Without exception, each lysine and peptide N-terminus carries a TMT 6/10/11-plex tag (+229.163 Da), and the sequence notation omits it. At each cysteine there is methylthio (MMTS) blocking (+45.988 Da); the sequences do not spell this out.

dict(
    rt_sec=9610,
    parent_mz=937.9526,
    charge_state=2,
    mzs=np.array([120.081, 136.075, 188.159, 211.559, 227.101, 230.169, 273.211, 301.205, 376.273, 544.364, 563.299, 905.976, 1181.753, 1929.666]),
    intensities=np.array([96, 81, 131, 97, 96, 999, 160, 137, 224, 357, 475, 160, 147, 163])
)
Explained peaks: {"120.081": "imm(F)", "136.075": "imm(Y)", "227.101": "int(PE)", "230.169": "intact tag", "273.211": "a1", "301.205": "b1", "376.273": "y1", "544.364": "y3", "563.299": "b3"}
Candidates, best first:
1) AFDCPETEYPAK: 90%
Chemical formula: C78[13C]8H129N15[15N]2O25S2 | Precursor mass error: -4.8 ppm | Explained intensity: 79% | Backbone bonds with an ion: 4 of 11 | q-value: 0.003 | Precursor neutral mass: 1873.891 Da

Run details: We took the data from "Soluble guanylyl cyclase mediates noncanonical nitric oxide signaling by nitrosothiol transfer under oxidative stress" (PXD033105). The study's record names Mus musculus and Rattus norvegicus. Proteolysis was carried out with trypsin. Measured on Q Exactive HF.